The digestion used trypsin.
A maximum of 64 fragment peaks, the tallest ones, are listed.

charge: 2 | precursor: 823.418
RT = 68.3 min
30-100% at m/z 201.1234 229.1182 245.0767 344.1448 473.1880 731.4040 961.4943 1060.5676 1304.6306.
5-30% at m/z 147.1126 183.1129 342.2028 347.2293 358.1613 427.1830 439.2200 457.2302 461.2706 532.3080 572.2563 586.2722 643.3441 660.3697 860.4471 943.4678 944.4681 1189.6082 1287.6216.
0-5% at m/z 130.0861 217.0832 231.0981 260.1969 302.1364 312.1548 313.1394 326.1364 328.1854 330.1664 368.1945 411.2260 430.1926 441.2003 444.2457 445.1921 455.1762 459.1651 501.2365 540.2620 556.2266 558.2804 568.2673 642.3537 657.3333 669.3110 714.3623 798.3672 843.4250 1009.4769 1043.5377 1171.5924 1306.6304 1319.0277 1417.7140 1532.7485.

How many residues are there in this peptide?
15 residues.

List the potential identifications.
1. IDIDEVTEAQANSIK | 0.99

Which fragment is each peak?
130.0861 -> y(1)-NH3; 147.1126 -> y(1); 201.1234 -> a(2); 217.0832 -> int DE-CO; 229.1182 -> b(2); 231.0981 -> int TE; 245.0767 -> int DE; 260.1969 -> y(2); 302.1364 -> int TEA; 312.1548 -> int EVT-H2O; 330.1664 -> int EVT; 342.2028 -> b(3); 344.1448 -> int DID; 347.2293 -> y(3); 358.1613 -> int IDE; 430.1926 -> int TEAQ; 439.2200 -> b(4)-H2O; 444.2457 -> y(4)-NH3; 445.1921 -> int DEVT; 457.2302 -> b(4); 461.2706 -> y(4); 473.1880 -> int DIDE; 532.3080 -> y(5); 558.2804 -> a(5); 568.2673 -> b(5)-H2O; 586.2722 -> b(5); 642.3537 -> y(6)-H2O; 643.3441 -> y(6)-NH3; 660.3697 -> y(6); 731.4040 -> y(7); 843.4250 -> y(8)-NH3; 860.4471 -> y(8); 944.4681 -> y(9)-NH3; 961.4943 -> y(9); 1043.5377 -> y(10)-NH3; 1060.5676 -> y(10); 1171.5924 -> y(11)-H2O; 1189.6082 -> y(11); 1304.6306 -> y(12); 1417.7140 -> y(13); 1532.7485 -> y(14)

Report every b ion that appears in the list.
b2, b3, b4 and b5.